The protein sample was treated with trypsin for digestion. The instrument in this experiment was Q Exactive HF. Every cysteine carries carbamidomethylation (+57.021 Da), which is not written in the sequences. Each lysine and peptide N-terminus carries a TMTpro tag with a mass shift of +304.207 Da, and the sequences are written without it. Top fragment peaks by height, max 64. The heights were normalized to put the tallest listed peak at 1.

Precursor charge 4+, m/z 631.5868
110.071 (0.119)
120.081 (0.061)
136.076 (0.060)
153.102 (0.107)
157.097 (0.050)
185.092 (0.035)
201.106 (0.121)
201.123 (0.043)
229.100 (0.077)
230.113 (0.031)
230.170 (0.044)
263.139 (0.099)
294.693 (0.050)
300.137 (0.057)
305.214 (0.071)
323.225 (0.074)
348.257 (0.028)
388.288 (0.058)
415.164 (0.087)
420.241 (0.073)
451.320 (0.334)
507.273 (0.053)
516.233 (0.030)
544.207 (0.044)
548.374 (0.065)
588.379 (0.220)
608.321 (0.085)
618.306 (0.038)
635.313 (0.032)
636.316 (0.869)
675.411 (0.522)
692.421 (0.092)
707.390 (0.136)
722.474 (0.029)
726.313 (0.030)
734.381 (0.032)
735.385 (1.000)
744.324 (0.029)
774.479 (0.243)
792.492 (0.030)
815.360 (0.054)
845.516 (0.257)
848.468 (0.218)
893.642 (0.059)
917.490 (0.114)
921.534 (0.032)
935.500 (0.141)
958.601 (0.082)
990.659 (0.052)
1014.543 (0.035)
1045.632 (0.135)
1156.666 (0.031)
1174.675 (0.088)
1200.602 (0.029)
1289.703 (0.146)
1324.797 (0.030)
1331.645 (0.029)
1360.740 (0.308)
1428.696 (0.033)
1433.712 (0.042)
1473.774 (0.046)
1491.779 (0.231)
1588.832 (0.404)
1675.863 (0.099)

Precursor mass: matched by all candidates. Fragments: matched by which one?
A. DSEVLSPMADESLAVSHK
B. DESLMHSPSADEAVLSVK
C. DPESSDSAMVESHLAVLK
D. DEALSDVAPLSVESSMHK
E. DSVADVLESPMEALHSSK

A, sequence DSEVLSPMADESLAVSHK.

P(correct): 99%
Ion assignments:
- Imm-H, 110.071
- int(SP-CO), 157.097
- int(SP), 185.092
- int(PM-CO), 201.106
- int(LS), 201.123
- int(PM), 229.100
- y2^2+, 294.693
- int(PMA), 300.137
- whole tag, 305.214
- int(PMAD), 415.164
- b1, 420.241
- y1, 451.320
- b2, 507.273
- int(PMADE), 544.207
- y2, 588.379
- a3, 608.321
- b3-H2O, 618.306
- b3, 636.316
- y3, 675.411
- a4, 707.390
- b4, 735.385
- y4, 774.479
- y5, 845.516
- b5, 848.468
- b6-H2O, 917.490
- b6, 935.500
- y6, 958.601
- b7-H2O, 1014.543
- y7, 1045.632
- y8-H2O, 1156.666
- y8, 1174.675
- y9, 1289.703
- b10-H2O, 1331.645
- y10, 1360.740
- y11-H2O, 1473.774
- y11, 1491.779
- y12, 1588.832
- y13, 1675.863